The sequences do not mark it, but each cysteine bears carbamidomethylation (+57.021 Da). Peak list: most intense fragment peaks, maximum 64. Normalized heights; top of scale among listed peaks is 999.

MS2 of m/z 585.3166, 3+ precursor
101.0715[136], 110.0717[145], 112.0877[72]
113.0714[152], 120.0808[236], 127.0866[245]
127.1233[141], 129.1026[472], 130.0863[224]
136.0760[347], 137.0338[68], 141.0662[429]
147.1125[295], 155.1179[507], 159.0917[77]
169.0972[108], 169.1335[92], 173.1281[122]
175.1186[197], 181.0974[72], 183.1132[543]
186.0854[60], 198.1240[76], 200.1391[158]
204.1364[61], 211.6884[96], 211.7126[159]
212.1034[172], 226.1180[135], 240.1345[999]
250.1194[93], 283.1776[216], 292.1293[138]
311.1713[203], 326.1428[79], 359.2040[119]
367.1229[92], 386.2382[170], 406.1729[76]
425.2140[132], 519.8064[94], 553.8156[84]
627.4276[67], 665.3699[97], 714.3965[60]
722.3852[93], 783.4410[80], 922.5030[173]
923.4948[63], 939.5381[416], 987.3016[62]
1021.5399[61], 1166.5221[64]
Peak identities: y1 at 175.12; y3 at 359.20; y8 at 939.54; y9^2 at 519.81; y11^2 at 665.37; y12^2 at 722.39; b2 at 183.11; b3 at 240.13; b4 at 311.17; b5 at 425.21; y8-NH3 at 922.50; a2 at 155.12; a4 at 283.18; int(AN) at 186.09; int(YQ) at 292.13; int(NYQ) at 406.17; imm(Q) at 101.07; imm(R-NH3) at 112.09; imm(Y) at 136.08
What it could be:
* (+26.02)-VGGANYQVPVEVRPSR [90%]
Precursor mass error: +0.5 ppm
Share of listed intensity explained: 50%
Protein's organism: Cupriavidus necator

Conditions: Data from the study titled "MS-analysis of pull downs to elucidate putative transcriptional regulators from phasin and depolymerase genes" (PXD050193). Species sampled: Cupriavidus necator H16. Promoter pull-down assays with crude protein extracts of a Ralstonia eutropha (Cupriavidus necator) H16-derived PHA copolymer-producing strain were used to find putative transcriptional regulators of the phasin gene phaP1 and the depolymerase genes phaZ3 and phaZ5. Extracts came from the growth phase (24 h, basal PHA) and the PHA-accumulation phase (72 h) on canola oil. Recorded for this sample: strain: Re2058/pCB113 (derived from H16); material: promoter pull-down eluate from crude protein extract; medium: mineral salts medium with canola oil and urea; treatment: promoter DNA pull-down. The digest was prepared with trypsin. Which instrument? Q Exactive HF. Note that fragments of known charge are reported as if singly charged.